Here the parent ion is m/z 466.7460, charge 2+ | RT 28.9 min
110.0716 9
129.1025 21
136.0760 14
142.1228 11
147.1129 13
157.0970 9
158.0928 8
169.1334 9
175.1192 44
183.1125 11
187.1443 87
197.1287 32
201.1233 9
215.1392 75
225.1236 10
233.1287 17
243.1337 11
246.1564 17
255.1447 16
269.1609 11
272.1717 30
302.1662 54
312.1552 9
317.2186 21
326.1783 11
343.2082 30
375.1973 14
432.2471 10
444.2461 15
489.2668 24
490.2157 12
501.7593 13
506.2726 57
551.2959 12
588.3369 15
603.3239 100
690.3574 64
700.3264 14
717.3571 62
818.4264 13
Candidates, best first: {"ELSPYAPR": "99%"}
PTMs: none
Elemental formula: C42H65N11O13
Monoisotopic mass: 931.4763 Da
Intensity explained: 54%
Bond coverage: 6 of 7
Residues whose order the peaks leave open: E1-L2
Ions assigned:
m/z 175.1192: y1
m/z 272.1717: y2
m/z 343.2082: y3
m/z 506.2726: y4
m/z 603.3239: y5
m/z 302.1662: y5^2
m/z 690.3574: y6
m/z 243.1337: b2
m/z 158.0928: y1-NH3
m/z 255.1447: y2-NH3
m/z 326.1783: y3-NH3
m/z 225.1236: b2-H2O
m/z 312.1552: b3-H2O
m/z 215.1392: a2
m/z 183.1125: int. LS-H2O
m/z 201.1233: int. LS
m/z 136.0760: immonium Y

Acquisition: Source organism: Moorella thermoacetica ATCC 39073. Experimental condition: strain: ATCC 39073. The digesting enzyme was trypsin. Instrument used: Orbitrap Fusion Lumos. Fragmentation used: HCD.